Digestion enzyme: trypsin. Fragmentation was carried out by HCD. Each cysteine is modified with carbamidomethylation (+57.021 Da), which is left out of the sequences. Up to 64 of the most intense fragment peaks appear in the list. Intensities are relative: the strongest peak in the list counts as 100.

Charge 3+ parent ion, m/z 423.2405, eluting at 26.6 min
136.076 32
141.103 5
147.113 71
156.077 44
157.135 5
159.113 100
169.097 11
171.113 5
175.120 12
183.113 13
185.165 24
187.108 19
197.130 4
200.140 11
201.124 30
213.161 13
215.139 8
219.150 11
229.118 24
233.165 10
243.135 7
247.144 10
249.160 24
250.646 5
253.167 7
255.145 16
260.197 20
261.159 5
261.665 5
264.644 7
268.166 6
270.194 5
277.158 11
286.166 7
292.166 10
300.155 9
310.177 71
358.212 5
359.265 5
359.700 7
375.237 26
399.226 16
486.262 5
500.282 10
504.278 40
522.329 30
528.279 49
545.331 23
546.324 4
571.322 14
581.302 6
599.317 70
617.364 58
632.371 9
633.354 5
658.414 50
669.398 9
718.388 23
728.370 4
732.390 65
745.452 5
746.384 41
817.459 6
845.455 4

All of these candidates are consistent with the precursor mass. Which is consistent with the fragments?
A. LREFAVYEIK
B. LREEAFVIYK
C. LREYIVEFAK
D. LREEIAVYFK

Answer B: LREEAFVIYK. Totals of matched b and y ions: 3 for A, 11 for B, 3 for C and 4 for D.

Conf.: almost certain, 99%
Fragment matches:
136.08,imm(Y)
147.11,y(1)
253.17,b(2)-NH3
261.67,y(4)^2
264.64,b(4)^2
270.19,b(2)
292.17,y(2)-H2O
310.18,y(2)
500.28,a(4)
522.33,y(4)
528.28,b(4)
571.32,a(5)
581.30,b(5)-H2O
599.32,b(5)
669.40,y(5)
718.39,a(6)
728.37,b(6)-H2O
746.38,b(6)
817.46,a(7)
845.46,b(7)